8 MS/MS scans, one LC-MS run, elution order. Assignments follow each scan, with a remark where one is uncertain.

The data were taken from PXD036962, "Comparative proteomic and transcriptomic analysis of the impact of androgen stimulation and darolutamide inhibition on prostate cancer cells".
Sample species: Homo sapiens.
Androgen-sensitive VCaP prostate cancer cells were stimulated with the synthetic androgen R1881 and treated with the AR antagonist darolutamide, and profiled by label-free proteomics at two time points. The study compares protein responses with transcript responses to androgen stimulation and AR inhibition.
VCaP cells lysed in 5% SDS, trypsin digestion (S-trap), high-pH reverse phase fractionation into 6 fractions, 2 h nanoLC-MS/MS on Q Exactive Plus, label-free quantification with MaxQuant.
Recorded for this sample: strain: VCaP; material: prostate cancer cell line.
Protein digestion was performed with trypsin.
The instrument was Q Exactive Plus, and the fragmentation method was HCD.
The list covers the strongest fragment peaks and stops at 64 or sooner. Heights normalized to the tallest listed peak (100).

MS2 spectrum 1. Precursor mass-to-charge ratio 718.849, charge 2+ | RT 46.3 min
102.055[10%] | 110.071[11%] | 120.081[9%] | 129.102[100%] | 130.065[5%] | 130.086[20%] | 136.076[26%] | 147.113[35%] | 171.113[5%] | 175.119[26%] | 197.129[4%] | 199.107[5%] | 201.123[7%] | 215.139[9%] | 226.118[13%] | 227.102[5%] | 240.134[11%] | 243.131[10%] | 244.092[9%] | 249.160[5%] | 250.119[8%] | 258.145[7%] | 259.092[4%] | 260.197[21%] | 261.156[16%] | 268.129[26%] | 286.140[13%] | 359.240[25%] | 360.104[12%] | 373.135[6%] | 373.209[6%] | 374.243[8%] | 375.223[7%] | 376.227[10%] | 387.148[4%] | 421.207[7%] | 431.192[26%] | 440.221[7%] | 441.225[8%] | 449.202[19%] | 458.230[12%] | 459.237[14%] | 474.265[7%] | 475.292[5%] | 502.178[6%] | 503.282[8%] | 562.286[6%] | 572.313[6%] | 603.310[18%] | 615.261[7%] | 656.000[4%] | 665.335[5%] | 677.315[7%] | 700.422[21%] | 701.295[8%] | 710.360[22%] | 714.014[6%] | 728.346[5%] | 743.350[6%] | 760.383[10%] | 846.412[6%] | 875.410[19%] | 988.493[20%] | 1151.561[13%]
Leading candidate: [Formyl]-EKYIDQEELNK (fairly confident, 85%)
Calculated monoisotopic mass: 1435.6831 Da
Share of listed intensity explained: 52%
Residues the ladder does not order: E1-K2, Q6-E7
Marked peaks:
102.055[10%] imm E | 110.071[11%] unknown | 120.081[9%] unknown | 129.102[100%] y1-H2O | 130.065[5%] unknown | 130.086[20%] y1-NH3 | 136.076[26%] imm Y | 147.113[35%] y1 | 171.113[5%] unknown | 175.119[26%] unknown | 197.129[4%] unknown | 199.107[5%] unknown | 201.123[7%] unknown | 215.139[9%] unknown | 226.118[13%] unknown | 227.102[5%] unknown | 240.134[11%] unknown | 243.131[10%] unknown | 244.092[9%] unknown | 249.160[5%] unknown | 250.119[8%] unknown | 258.145[7%] a2 | 259.092[4%] unknown | 260.197[21%] unknown | 261.156[16%] y2 | 268.129[26%] b2-H2O | 286.140[13%] b2 | 359.240[25%] unknown | 360.104[12%] unknown | 373.135[6%] DQE internal | 373.209[6%] unknown | 374.243[8%] y3 | 375.223[7%] unknown | 376.227[10%] unknown | 387.148[4%] QEE internal | 421.207[7%] a3 | 431.192[26%] b3-H2O | 440.221[7%] unknown | 441.225[8%] unknown | 449.202[19%] b3 | 458.230[12%] unknown | 459.237[14%] unknown | 474.265[7%] unknown | 475.292[5%] unknown | 502.178[6%] DQEE internal | 503.282[8%] y4 | 562.286[6%] b4 | 572.313[6%] unknown | 603.310[18%] unknown | 615.261[7%] unknown | 656.000[4%] unknown | 665.335[5%] unknown | 677.315[7%] b5 | 700.422[21%] unknown | 701.295[8%] unknown | 710.360[22%] unknown | 714.014[6%] unknown | 728.346[5%] unknown | 743.350[6%] y6-NH3 | 760.383[10%] y6 | 846.412[6%] unknown | 875.410[19%] y7 | 988.493[20%] y8 | 1151.561[13%] y9

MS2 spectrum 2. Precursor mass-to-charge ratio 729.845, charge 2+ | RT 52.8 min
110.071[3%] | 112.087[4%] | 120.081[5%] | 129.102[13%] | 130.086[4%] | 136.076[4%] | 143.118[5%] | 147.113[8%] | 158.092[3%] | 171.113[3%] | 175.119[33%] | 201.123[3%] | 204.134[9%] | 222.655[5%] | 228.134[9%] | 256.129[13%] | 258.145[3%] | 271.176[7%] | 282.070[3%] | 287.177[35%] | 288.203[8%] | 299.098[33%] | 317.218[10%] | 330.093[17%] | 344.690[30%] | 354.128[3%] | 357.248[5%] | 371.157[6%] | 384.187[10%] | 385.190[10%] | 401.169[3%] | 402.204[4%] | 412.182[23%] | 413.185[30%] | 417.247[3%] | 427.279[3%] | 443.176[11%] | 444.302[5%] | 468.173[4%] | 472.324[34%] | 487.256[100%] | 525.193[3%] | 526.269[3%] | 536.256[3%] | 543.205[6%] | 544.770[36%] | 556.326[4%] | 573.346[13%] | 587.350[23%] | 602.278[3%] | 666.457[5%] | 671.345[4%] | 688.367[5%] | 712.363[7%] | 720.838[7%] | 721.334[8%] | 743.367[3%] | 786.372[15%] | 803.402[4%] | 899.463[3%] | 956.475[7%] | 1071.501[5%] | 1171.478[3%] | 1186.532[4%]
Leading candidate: [Formyl]-NLDDGIDDERLR (fairly confident, 85%)
Calculated monoisotopic mass: 1457.6747 Da
Share of listed intensity explained: 49%
Residues the ladder does not order: N1-L2
Marked peaks:
110.071[3%] unknown | 112.087[4%] imm R-NH3 | 120.081[5%] unknown | 129.102[13%] unknown | 130.086[4%] unknown | 136.076[4%] unknown | 143.118[5%] GI-CO internal | 147.113[8%] unknown | 158.092[3%] y1-NH3 | 171.113[3%] GI internal | 175.119[33%] y1 | 201.123[3%] unknown | 204.134[9%] unknown | 222.655[5%] unknown | 228.134[9%] a2 | 256.129[13%] b2 | 258.145[3%] unknown | 271.176[7%] y2-NH3 | 282.070[3%] unknown | 287.177[35%] unknown | 288.203[8%] y2 | 299.098[33%] unknown | 317.218[10%] unknown | 330.093[17%] unknown | 344.690[30%] unknown | 354.128[3%] b3-NH3 | 357.248[5%] unknown | 371.157[6%] b3 | 384.187[10%] unknown | 385.190[10%] unknown | 401.169[3%] LDDG internal | 402.204[4%] y6 2+ | 412.182[23%] unknown | 413.185[30%] unknown | 417.247[3%] unknown | 427.279[3%] y3-NH3 | 443.176[11%] unknown | 444.302[5%] y3 | 468.173[4%] b4-H2O | 472.324[34%] unknown | 487.256[100%] y8 2+ | 525.193[3%] b5-H2O | 526.269[3%] unknown | 536.256[3%] y9-NH3 2+ | 543.205[6%] b5 | 544.770[36%] y9 2+ | 556.326[4%] y4-NH3 | 573.346[13%] y4 | 587.350[23%] unknown | 602.278[3%] y10 2+ | 666.457[5%] unknown | 671.345[4%] y5-NH3 | 688.367[5%] y5 | 712.363[7%] unknown | 720.838[7%] precursor-H2O 2+ | 721.334[8%] precursor-NH3 2+ | 743.367[3%] unknown | 786.372[15%] y6-NH3 | 803.402[4%] y6 | 899.463[3%] y7-NH3 | 956.475[7%] y8-NH3 | 1071.501[5%] y9-NH3 | 1171.478[3%] b10 | 1186.532[4%] y10-NH3

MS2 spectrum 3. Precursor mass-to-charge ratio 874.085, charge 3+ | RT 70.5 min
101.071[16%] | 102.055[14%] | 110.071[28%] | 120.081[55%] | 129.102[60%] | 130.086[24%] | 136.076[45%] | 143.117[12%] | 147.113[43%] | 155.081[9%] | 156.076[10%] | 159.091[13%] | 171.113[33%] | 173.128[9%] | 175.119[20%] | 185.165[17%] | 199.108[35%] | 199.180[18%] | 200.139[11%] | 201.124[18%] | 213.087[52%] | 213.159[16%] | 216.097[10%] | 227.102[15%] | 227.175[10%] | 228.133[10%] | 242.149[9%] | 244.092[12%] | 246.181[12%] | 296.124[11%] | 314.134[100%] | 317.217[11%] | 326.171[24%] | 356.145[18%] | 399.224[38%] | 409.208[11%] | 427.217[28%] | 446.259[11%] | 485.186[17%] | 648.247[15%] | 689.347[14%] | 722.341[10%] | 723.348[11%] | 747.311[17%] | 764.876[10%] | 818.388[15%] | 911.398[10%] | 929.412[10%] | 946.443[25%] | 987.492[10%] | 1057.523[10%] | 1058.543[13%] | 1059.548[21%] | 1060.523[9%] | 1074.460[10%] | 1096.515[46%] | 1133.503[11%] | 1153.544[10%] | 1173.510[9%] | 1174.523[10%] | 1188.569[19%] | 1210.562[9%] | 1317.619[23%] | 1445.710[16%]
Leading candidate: TPDLPEEEYVKEEIQENEEAVK via the M+2 peak (confident, 99%)
Calculated monoisotopic mass: 2617.2283 Da
Share of listed intensity explained: 72%
Residues the ladder does not order: T1-P2, P5-E8, N17-E18
Marked peaks:
101.071[16%] imm Q | 102.055[14%] imm E | 110.071[28%] unknown | 120.081[55%] unknown | 129.102[60%] y1-H2O | 130.086[24%] y1-NH3 | 136.076[45%] imm Y | 143.117[12%] unknown | 147.113[43%] y1 | 155.081[9%] unknown | 156.076[10%] unknown | 159.091[13%] unknown | 171.113[33%] a2 | 173.128[9%] unknown | 175.119[20%] unknown | 185.165[17%] unknown | 199.108[35%] b2 | 199.180[18%] unknown | 200.139[11%] unknown | 201.124[18%] unknown | 213.087[52%] PD internal | 213.159[16%] unknown | 216.097[10%] EN-CO internal | 227.102[15%] PE internal | 227.175[10%] unknown | 228.133[10%] unknown | 242.149[9%] IQ internal | 244.092[12%] EN internal | 246.181[12%] y2 | 296.124[11%] b3-H2O | 314.134[100%] b3 | 317.217[11%] y3 | 326.171[24%] PDL internal | 356.145[18%] PEE internal | 399.224[38%] a4 | 409.208[11%] b4-H2O | 427.217[28%] b4 | 446.259[11%] y4 | 485.186[17%] PEEE internal | 648.247[15%] PEEEY internal | 689.347[14%] y6 | 722.341[10%] unknown | 723.348[11%] y12 2+ | 747.311[17%] unknown | 764.876[10%] unknown | 818.388[15%] y7 | 911.398[10%] b8 | 929.412[10%] y8-NH3 | 946.443[25%] y8 | 987.492[10%] unknown | 1057.523[10%] unknown | 1058.543[13%] unknown | 1059.548[21%] y9 | 1060.523[9%] unknown | 1074.460[10%] b9 | 1096.515[46%] y18 2+ | 1133.503[11%] unknown | 1153.544[10%] unknown | 1173.510[9%] b10 | 1174.523[10%] b10 iso1 | 1188.569[19%] y10 | 1210.562[9%] y20 2+ | 1317.619[23%] y11 | 1445.710[16%] y12

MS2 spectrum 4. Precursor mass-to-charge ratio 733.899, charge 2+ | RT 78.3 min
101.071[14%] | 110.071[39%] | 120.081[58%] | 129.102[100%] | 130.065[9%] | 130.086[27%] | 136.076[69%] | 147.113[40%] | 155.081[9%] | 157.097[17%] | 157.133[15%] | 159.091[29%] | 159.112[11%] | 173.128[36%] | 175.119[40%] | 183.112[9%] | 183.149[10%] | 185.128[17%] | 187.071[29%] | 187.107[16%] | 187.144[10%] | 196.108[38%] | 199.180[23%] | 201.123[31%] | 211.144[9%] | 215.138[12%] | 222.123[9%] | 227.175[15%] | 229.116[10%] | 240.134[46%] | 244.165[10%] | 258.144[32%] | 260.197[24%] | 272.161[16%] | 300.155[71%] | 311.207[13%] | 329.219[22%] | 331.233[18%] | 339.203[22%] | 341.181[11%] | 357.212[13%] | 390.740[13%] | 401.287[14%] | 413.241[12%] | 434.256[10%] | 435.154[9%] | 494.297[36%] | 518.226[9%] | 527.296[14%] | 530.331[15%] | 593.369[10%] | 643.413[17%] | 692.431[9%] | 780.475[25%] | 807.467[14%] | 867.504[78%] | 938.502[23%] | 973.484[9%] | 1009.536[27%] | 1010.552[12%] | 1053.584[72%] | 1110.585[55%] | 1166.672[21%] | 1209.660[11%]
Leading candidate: K[Formyl]TVTAMDVVYALK (leaning, 70%); else [Formyl]-KTVTAMDVVYALK (doubtful, 20%)
Positional isomers that this scan does not fully resolve.
Marked peaks for the leading candidate:
101.071[14%] unknown | 110.071[39%] unknown | 120.081[58%] unknown | 129.102[100%] a1 | 130.065[9%] unknown | 130.086[27%] y1-NH3 | 136.076[69%] imm Y | 147.113[40%] y1 | 155.081[9%] unknown | 157.097[17%] unknown | 157.133[15%] unknown | 159.091[29%] unknown | 159.112[11%] unknown | 173.128[36%] unknown | 175.119[40%] unknown | 183.112[9%] unknown | 183.149[10%] unknown | 185.128[17%] unknown | 187.071[29%] unknown | 187.107[16%] unknown | 187.144[10%] unknown | 196.108[38%] unknown | 199.180[23%] unknown | 201.123[31%] unknown | 211.144[9%] unknown | 215.138[12%] unknown | 222.123[9%] unknown | 227.175[15%] unknown | 229.116[10%] unknown | 240.134[46%] b2-H2O | 244.165[10%] unknown | 258.144[32%] b2 | 260.197[24%] y2 | 272.161[16%] VTA internal | 300.155[71%] unknown | 311.207[13%] unknown | 329.219[22%] a3 | 331.233[18%] y3 | 339.203[22%] b3-H2O | 341.181[11%] unknown | 357.212[13%] b3 | 390.740[13%] unknown | 401.287[14%] unknown | 413.241[12%] unknown | 434.256[10%] unknown | 435.154[9%] unknown | 494.297[36%] y4 | 518.226[9%] unknown | 527.296[14%] unknown | 530.331[15%] unknown | 593.369[10%] y5 | 643.413[17%] unknown | 692.431[9%] y6 | 780.475[25%] unknown | 807.467[14%] y7 | 867.504[78%] unknown | 938.502[23%] y8 | 973.484[9%] unknown | 1009.536[27%] y9 | 1010.552[12%] unknown | 1053.584[72%] unknown | 1110.585[55%] y10 | 1166.672[21%] unknown | 1209.660[11%] y11

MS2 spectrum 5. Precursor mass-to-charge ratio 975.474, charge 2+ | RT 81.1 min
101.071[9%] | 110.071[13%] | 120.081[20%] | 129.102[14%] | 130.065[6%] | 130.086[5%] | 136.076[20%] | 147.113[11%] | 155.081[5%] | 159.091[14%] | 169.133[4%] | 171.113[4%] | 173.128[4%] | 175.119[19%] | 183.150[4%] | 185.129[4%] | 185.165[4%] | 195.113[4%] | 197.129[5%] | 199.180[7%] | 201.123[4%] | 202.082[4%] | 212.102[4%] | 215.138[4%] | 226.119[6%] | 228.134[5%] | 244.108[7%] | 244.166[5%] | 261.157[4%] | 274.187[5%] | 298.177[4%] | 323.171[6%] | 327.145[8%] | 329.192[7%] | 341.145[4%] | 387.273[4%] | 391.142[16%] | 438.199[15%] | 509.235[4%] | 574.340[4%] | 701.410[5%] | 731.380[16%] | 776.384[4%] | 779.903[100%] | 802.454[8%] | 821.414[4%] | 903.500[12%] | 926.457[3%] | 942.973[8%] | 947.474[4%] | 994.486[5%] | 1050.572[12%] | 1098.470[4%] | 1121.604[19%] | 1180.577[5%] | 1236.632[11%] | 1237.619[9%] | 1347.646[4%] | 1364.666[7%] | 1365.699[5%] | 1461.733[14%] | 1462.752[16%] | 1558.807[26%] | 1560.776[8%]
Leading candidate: WGM[Oxidation]PPQDAFTTQWLVR via the M+1 peak (confident, 99%)
Calculated monoisotopic mass: 1947.9302 Da
Share of listed intensity explained: 62%
Residues the ladder does not order: W1-G2, P5-Q6, Q12-W13
Marked peaks:
101.071[9%] imm Q | 110.071[13%] unknown | 120.081[20%] imm F | 129.102[14%] unknown | 130.065[6%] unknown | 130.086[5%] unknown | 136.076[20%] unknown | 147.113[11%] unknown | 155.081[5%] unknown | 159.091[14%] imm W | 169.133[4%] unknown | 171.113[4%] unknown | 173.128[4%] unknown | 175.119[19%] y1 | 183.150[4%] unknown | 185.129[4%] unknown | 185.165[4%] unknown | 195.113[4%] PP internal | 197.129[5%] unknown | 199.180[7%] unknown | 201.123[4%] unknown | 202.082[4%] unknown | 212.102[4%] unknown | 215.138[4%] unknown | 226.119[6%] PQ internal | 228.134[5%] unknown | 244.108[7%] b2 | 244.166[5%] unknown | 261.157[4%] unknown | 274.187[5%] y2 | 298.177[4%] unknown | 323.171[6%] PPQ internal | 327.145[8%] b3-CH4SO | 329.192[7%] unknown | 341.145[4%] PQD internal | 387.273[4%] y3 | 391.142[16%] b3 | 438.199[15%] PPQD internal | 509.235[4%] PPQDA internal | 574.340[4%] unknown | 701.410[5%] y5 | 731.380[16%] y12 2+ | 776.384[4%] unknown | 779.903[100%] y13 2+ | 802.454[8%] y6 | 821.414[4%] unknown | 903.500[12%] y7 | 926.457[3%] unknown | 942.973[8%] precursor-CH4SO 2+ | 947.474[4%] unknown | 994.486[5%] unknown | 1050.572[12%] y8 | 1098.470[4%] unknown | 1121.604[19%] y9 | 1180.577[5%] unknown | 1236.632[11%] y10 | 1237.619[9%] unknown | 1347.646[4%] y11-NH3 | 1364.666[7%] unknown | 1365.699[5%] unknown | 1461.733[14%] y12 | 1462.752[16%] unknown | 1558.807[26%] y13 | 1560.776[8%] unknown

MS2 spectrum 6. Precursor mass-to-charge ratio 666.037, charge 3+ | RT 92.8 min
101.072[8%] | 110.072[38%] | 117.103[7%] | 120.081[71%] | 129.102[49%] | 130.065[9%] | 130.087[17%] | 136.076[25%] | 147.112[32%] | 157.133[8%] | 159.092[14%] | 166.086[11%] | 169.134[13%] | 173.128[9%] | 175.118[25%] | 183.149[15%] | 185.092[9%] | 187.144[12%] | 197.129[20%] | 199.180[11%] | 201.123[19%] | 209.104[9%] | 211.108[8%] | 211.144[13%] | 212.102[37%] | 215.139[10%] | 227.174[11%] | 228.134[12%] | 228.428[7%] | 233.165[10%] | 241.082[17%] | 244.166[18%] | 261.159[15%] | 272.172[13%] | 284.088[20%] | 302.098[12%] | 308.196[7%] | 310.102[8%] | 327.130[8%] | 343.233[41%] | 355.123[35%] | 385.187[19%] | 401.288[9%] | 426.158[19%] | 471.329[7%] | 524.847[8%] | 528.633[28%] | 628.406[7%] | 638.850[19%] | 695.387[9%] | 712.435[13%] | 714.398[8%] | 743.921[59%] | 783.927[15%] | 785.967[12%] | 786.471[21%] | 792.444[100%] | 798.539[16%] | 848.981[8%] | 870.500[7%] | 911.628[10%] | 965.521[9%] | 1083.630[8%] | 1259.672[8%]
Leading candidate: [Formyl]-DPNAFLFDHLLTLKPVK (fairly confident, 85%)
Calculated monoisotopic mass: 1995.0829 Da
Share of listed intensity explained: 36%
Residues the ladder does not order: D1-P2, L6-D8, L11-L13, P15-V16
Marked peaks:
101.072[8%] unknown | 110.072[38%] imm H | 117.103[7%] unknown | 120.081[71%] imm F | 129.102[49%] y1-H2O | 130.065[9%] unknown | 130.087[17%] y1-NH3 | 136.076[25%] unknown | 147.112[32%] y1 | 157.133[8%] unknown | 159.092[14%] unknown | 166.086[11%] unknown | 169.134[13%] unknown | 173.128[9%] unknown | 175.118[25%] unknown | 183.149[15%] unknown | 185.092[9%] unknown | 187.144[12%] unknown | 197.129[20%] unknown | 199.180[11%] unknown | 201.123[19%] unknown | 209.104[9%] unknown | 211.108[8%] unknown | 211.144[13%] unknown | 212.102[37%] unknown | 215.139[10%] unknown | 227.174[11%] unknown | 228.134[12%] unknown | 228.428[7%] unknown | 233.165[10%] unknown | 241.082[17%] b2 | 244.166[18%] unknown | 261.159[15%] unknown | 272.172[13%] unknown | 284.088[20%] unknown | 302.098[12%] unknown | 308.196[7%] unknown | 310.102[8%] unknown | 327.130[8%] a3 | 343.233[41%] y3 | 355.123[35%] b3 | 385.187[19%] unknown | 401.288[9%] unknown | 426.158[19%] b4 | 471.329[7%] y4 | 524.847[8%] y9 2+ | 528.633[28%] unknown | 628.406[7%] unknown | 638.850[19%] unknown | 695.387[9%] unknown | 712.435[13%] y12 2+ | 714.398[8%] unknown | 743.921[59%] unknown | 783.927[15%] unknown | 785.967[12%] y13 2+ | 786.471[21%] y13 2+ iso1 | 792.444[100%] unknown | 798.539[16%] y7 | 848.981[8%] unknown | 870.500[7%] unknown | 911.628[10%] y8 | 965.521[9%] unknown | 1083.630[8%] unknown | 1259.672[8%] unknown

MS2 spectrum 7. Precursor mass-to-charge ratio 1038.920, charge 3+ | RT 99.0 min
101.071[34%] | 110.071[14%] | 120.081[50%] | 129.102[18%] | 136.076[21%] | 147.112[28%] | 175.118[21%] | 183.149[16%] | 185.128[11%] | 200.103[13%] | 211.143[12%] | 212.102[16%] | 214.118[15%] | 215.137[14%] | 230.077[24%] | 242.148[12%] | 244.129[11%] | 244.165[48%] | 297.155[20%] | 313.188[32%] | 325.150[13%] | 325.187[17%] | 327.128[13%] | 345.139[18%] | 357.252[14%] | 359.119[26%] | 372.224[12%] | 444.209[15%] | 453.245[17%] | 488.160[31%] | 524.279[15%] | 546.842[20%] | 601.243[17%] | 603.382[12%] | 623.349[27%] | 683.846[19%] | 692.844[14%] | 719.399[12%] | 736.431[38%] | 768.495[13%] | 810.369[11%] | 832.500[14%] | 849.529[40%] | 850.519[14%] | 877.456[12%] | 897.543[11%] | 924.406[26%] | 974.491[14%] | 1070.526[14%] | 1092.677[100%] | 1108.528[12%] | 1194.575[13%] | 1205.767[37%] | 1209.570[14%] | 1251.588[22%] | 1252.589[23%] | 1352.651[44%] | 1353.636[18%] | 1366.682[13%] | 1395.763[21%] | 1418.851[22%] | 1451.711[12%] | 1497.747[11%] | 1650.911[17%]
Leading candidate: NDEELN[Deamidated]KLLGGVTIAQGGVLPNIQAVLLPK (fairly confident, 85%)
Calculated monoisotopic mass: 3113.7336 Da
Share of listed intensity explained: 48%
Residues the ladder does not order: N1-D2, N6-L9, G10-T13, I14-Q16, G18-V19, P21-I23, Q24-L27
Marked peaks:
101.071[34%] imm Q | 110.071[14%] unknown | 120.081[50%] unknown | 129.102[18%] y1-H2O | 136.076[21%] unknown | 147.112[28%] y1 | 175.118[21%] unknown | 183.149[16%] unknown | 185.128[11%] unknown | 200.103[13%] unknown | 211.143[12%] unknown | 212.102[16%] unknown | 214.118[15%] GGV internal | 215.137[14%] unknown | 230.077[24%] b2 | 242.148[12%] unknown | 244.129[11%] unknown | 244.165[48%] y2 | 297.155[20%] unknown | 313.188[32%] IAQ internal | 325.150[13%] unknown | 325.187[17%] LPN internal | 327.128[13%] unknown | 345.139[18%] unknown | 357.252[14%] y3 | 359.119[26%] b3 | 372.224[12%] unknown | 444.209[15%] unknown | 453.245[17%] PNIQ internal | 488.160[31%] b4 | 524.279[15%] PNIQA internal | 546.842[20%] y10 2+ | 601.243[17%] b5 | 603.382[12%] y11 2+ | 623.349[27%] PNIQAV internal | 683.846[19%] b13-H2O 2+ | 692.844[14%] b13 2+ | 719.399[12%] unknown | 736.431[38%] unknown | 768.495[13%] y7 | 810.369[11%] unknown | 832.500[14%] unknown | 849.529[40%] unknown | 850.519[14%] unknown | 877.456[12%] b17 2+ | 897.543[11%] unknown | 924.406[26%] unknown | 974.491[14%] unknown | 1070.526[14%] b9 | 1092.677[100%] y10 | 1108.528[12%] unknown | 1194.575[13%] unknown | 1205.767[37%] y11 | 1209.570[14%] unknown | 1251.588[22%] unknown | 1252.589[23%] unknown | 1352.651[44%] unknown | 1353.636[18%] unknown | 1366.682[13%] b13-H2O | 1395.763[21%] unknown | 1418.851[22%] y14 | 1451.711[12%] unknown | 1497.747[11%] unknown | 1650.911[17%] unknown

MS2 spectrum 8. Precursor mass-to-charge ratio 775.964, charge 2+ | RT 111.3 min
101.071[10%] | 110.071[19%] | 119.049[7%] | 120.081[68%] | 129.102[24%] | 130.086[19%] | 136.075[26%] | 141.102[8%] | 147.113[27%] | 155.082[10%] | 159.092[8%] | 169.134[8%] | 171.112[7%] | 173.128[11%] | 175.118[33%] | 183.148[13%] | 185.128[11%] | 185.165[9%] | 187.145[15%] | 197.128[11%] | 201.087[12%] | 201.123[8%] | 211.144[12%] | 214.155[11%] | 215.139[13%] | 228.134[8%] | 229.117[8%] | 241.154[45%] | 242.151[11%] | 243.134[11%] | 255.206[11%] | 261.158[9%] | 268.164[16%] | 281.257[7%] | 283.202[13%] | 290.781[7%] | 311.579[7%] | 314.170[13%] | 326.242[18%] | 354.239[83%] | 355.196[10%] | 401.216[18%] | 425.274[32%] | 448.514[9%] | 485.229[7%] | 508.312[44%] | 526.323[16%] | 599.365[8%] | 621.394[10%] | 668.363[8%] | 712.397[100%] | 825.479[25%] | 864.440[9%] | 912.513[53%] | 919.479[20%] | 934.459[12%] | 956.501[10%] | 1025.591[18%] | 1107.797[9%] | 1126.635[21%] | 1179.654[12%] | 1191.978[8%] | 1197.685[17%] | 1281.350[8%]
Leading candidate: [Formyl]-VLLATLSIPITPER (fairly confident, 90%)
Calculated monoisotopic mass: 1549.9079 Da
Share of listed intensity explained: 56%
Residues the ladder does not order: V1-L2, P9-T11, P12-E13
Marked peaks:
101.071[10%] unknown | 110.071[19%] unknown | 119.049[7%] unknown | 120.081[68%] unknown | 129.102[24%] unknown | 130.086[19%] unknown | 136.075[26%] unknown | 141.102[8%] unknown | 147.113[27%] unknown | 155.082[10%] unknown | 159.092[8%] unknown | 169.134[8%] unknown | 171.112[7%] unknown | 173.128[11%] LS-CO internal | 175.118[33%] y1 | 183.148[13%] IP-CO internal | 185.128[11%] LA internal | 185.165[9%] unknown | 187.145[15%] TL-CO internal | 197.128[11%] TL-H2O internal | 201.087[12%] unknown | 201.123[8%] LS internal | 211.144[12%] IP internal | 214.155[11%] unknown | 215.139[13%] TL internal | 228.134[8%] unknown | 229.117[8%] unknown | 241.154[45%] b2 | 242.151[11%] unknown | 243.134[11%] unknown | 255.206[11%] unknown | 261.158[9%] unknown | 268.164[16%] unknown | 281.257[7%] unknown | 283.202[13%] unknown | 290.781[7%] unknown | 311.579[7%] unknown | 314.170[13%] unknown | 326.242[18%] a3 | 354.239[83%] b3 | 355.196[10%] unknown | 401.216[18%] y3 | 425.274[32%] b4 | 448.514[9%] unknown | 485.229[7%] y4-NH3 | 508.312[44%] b5-H2O | 526.323[16%] b5 | 599.365[8%] unknown | 621.394[10%] b6-H2O | 668.363[8%] unknown | 712.397[100%] y6 | 825.479[25%] y7 | 864.440[9%] unknown | 912.513[53%] y8 | 919.479[20%] unknown | 934.459[12%] unknown | 956.501[10%] unknown | 1025.591[18%] y9 | 1107.797[9%] unknown | 1126.635[21%] y10 | 1179.654[12%] y11-H2O | 1191.978[8%] unknown | 1197.685[17%] y11 | 1281.350[8%] unknown